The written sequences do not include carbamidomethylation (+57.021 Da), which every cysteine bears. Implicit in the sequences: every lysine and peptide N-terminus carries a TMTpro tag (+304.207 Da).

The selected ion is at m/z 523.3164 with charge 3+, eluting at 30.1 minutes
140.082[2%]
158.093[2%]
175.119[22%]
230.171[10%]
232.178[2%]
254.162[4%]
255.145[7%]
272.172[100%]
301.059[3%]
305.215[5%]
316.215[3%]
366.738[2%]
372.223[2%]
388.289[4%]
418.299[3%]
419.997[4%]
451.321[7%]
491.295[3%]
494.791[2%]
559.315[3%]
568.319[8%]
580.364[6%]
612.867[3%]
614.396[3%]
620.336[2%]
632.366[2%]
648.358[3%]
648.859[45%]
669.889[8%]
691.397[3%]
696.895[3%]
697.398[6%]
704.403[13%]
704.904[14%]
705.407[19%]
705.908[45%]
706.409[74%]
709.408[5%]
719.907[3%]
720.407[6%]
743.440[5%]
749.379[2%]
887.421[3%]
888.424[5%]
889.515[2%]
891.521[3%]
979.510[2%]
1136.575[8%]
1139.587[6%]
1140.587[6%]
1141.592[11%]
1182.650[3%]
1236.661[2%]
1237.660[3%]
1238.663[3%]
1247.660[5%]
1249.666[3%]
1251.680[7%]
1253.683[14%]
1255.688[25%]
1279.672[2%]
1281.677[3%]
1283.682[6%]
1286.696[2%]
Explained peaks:
451.321,y1
580.364,y2
709.408,y3
418.299,b1
316.215,b3²⁺
494.791,b6²⁺
559.315,b7²⁺
691.397,y3-H2O
614.396,b3-NH3
743.440,b4-NH3
372.223,b4-NH3²⁺
305.215,whole tag
Possible peptides:
* LGREVEEK | good, 90%
Chemical formula: C56[13C]14H120N14[15N]4O21
Precursor error: +3.0 ppm
Matched intensity: 8%
Backbone bonds with an ion: 5 of 7
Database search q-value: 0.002
Species: Mus musculus
Observed mass: 1566.927 Da

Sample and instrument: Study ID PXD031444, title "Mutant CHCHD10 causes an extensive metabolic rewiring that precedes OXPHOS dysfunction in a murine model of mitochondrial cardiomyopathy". Sample species: Mus musculus. Sample details: material: heart. The proteins had been digested by trypsin. The spectra come from Orbitrap Fusion Lumos, and fragmentation was by HCD.